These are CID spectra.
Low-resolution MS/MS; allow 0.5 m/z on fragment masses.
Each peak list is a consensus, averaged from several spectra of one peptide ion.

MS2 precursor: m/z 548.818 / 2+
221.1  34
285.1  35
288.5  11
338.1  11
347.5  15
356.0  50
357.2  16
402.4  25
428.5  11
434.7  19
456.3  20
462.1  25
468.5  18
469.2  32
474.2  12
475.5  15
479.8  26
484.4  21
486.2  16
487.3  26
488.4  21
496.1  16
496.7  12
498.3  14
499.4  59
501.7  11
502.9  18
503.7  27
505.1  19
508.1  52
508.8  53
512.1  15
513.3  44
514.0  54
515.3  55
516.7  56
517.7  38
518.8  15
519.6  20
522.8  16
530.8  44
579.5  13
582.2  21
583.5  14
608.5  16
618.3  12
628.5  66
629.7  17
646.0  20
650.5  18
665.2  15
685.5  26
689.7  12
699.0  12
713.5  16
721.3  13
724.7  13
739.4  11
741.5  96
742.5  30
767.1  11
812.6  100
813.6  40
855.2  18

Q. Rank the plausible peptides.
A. M[+15.9949]HALIIINR
Confidence in the match: 0.99

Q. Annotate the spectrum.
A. 285.1 [b2] | 338.1 [b3-H2O] | 356.0 [b3] | 469.2 [b4] | 475.5 [y8^2+] | 498.3 [y4-NH3] | 515.3 [y4] | 628.5 [y5] | 741.5 [y6] | 742.5 [y6 isotope] | 812.6 [y7] | 813.6 [y7 isotope]

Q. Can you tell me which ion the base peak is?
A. The ion y7 accounts for m/z 812.6: the last 7 residues (ALIIINR), charge 1+.

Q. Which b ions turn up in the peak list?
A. b2, b3 and b4.